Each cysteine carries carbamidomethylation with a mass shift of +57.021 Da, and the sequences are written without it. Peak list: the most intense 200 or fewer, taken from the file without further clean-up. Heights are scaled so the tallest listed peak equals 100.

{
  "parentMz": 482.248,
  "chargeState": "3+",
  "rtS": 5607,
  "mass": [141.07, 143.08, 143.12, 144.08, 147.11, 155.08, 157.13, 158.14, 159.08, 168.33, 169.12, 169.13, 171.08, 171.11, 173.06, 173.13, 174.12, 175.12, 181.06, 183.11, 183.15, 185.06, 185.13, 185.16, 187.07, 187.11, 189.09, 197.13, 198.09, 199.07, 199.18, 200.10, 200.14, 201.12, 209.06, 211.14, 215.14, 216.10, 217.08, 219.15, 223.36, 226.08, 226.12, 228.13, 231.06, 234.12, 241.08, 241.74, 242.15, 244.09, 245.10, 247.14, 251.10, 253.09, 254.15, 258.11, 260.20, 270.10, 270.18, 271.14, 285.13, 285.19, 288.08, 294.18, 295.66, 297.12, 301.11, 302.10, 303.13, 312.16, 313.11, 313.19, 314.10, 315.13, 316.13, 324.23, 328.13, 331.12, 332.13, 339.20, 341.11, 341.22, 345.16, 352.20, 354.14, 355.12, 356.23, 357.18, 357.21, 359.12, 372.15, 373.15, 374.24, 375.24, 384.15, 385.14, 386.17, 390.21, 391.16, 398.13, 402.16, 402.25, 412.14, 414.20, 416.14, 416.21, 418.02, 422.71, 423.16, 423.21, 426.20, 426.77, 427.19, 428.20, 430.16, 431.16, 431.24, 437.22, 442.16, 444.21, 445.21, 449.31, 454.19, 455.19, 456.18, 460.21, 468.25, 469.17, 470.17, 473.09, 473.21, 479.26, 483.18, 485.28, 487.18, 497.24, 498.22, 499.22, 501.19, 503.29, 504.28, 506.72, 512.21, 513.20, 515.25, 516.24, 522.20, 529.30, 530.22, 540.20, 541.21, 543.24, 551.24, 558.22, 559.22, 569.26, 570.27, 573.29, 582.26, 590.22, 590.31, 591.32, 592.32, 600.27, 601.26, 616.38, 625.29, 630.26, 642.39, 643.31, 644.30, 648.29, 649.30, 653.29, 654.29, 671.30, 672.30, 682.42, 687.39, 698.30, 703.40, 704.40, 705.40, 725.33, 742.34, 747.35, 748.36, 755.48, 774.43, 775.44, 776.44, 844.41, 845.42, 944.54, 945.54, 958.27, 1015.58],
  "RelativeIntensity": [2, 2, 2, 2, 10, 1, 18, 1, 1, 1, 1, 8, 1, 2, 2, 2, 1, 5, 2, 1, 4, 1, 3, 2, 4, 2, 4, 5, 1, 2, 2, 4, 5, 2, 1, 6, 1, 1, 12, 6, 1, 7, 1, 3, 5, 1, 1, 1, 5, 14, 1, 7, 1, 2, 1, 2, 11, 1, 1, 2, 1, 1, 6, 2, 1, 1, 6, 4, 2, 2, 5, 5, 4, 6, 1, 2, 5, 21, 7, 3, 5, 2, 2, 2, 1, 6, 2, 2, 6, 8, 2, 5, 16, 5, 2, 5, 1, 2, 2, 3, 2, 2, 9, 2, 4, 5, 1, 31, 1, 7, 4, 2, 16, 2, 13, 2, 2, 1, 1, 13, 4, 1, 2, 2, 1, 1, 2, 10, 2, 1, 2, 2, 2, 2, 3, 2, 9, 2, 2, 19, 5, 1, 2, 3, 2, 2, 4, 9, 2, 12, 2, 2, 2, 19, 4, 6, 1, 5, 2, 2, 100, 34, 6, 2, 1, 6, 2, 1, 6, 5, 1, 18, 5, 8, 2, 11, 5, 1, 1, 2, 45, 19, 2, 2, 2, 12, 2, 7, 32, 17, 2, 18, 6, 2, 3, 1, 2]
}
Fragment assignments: 147.11 y1 +K, 260.20 y2 +L, 374.24 y3 +N, 503.29 y4 +E, 590.31 y5 +S, 295.66 y5(2+), 703.40 y6 +I, 352.20 y6(2+), 774.43 y7 +A, 944.54 y9 +GL, 1015.58 y10 +A, 244.09 b3 +AGD, 359.12 b4 +D, 430.16 b5 +A, 501.19 b6 +A, 558.22 b7 +G, 671.30 b8 +L, 742.34 b9 +A, 356.23 y3-H2O, 357.21 y3-NH3, 573.29 y5-NH3, 226.08 b3-H2O, 341.11 b4-H2O, 412.14 b5-H2O, 540.20 b7-H2O, 653.29 b8-H2O, 216.10 a3, 331.12 a4, 402.16 a5, 530.22 a7, 643.31 a8, 143.08 internal-AA, 143.12 internal-GL-CO, 157.13 internal-LA-CO, 159.08 internal-DA-CO, 171.11 internal-GL, 173.06 internal-GD, 173.13 internal-IS-CO, 183.11 internal-IS-H2O, 185.13 internal-LA, 187.07 internal-DA, 189.09 internal-SE-CO, 199.07 internal-SE-H2O, 200.10 internal-AAG, 200.14 internal-NL-CO, 201.12 internal-IS, 217.08 internal-SE, 228.13 internal-NL, 231.06 internal-DD, 242.15 internal-AGL, 258.11 internal-DAA, 288.08 internal-GDD, 302.10 internal-DDA, 313.19 internal-AAGL, 315.13 internal-DAAG, 357.18 internal-ENL, 444.21 internal-ISEN, 158.14 internal-LA-CO 13C, 245.10 b3 13C, 316.13 internal-DAAG 13C, 332.13 a4 13C, 375.24 y3 13C, 431.16 b5 13C, 445.21 internal-ISEN 13C, 504.28 y4 13C, 541.21 b7-H2O 13C, 559.22 b7 13C, 591.32 y5 13C, 592.32 y5 13C2, 644.30 a8 13C, 654.29 b8-H2O 13C, 672.30 b8 13C, 704.40 y6 13C, 705.40 y6 13C2, 775.44 y7 13C, 776.44 y7 13C2, 945.54 y9 13C
ID: AGDDAAGLAISENLK, secure
Modifications: none | Explained intensity: 61% | Cleavages seen: 12 of 14 | Measured neutral mass: 1443.722 Da

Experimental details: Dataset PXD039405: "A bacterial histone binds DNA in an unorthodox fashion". Recorded for this sample: organism: Bdellovibrio bacteriovorus; material: cells; extract: whole cell extract; method: Q Exactive, HCD, 120 min gradient. Enzymatic digestion was performed using trypsin. Fragmentation = HCD.